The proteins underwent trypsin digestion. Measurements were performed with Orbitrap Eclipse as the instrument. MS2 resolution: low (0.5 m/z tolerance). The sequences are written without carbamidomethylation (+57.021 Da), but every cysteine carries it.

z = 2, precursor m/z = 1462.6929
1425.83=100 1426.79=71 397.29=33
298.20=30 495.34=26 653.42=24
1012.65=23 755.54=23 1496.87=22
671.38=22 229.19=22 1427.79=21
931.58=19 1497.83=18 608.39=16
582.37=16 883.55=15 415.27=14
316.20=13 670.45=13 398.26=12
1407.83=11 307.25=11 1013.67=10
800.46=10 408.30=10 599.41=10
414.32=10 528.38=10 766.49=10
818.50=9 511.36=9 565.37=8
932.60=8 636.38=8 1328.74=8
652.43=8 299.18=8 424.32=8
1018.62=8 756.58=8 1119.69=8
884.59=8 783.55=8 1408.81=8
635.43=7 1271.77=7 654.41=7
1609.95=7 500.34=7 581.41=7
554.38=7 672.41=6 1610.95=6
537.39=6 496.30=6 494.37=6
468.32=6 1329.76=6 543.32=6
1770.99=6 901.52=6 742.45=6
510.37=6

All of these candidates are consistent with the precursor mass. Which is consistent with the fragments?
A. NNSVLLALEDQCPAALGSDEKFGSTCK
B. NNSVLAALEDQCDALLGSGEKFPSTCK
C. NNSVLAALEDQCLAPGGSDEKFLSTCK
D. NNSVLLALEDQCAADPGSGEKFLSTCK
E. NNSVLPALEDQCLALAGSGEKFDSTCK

Answer: C

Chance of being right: 99%
What each peak is:
y2	307.25
y3	408.30
y4	495.34
y5	608.39
y7	883.55
y8	1012.65
y11	1271.77
y12	1328.74
y13	1425.83
y14	1496.87
y15	1609.95
b2	229.19
b3	316.20
b4	415.27
b5	528.38
b6	599.41
b7	670.45
b8	783.55
y13-H2O	1407.83
b3-H2O	298.20
b4-H2O	397.29
b5-H2O	510.37
b5-NH3	511.36
b6-H2O	581.41
b6-NH3	582.37
b7-H2O	652.43
b7-NH3	653.42
b8-NH3	766.49
a5	500.34
y6 or a8	755.54
y4 13C	496.30
b7-NH3 13C	654.41
y8 13C	1013.67
y12 13C	1329.76
y13 13C	1426.79
y14 13C	1497.83
y15 13C	1610.95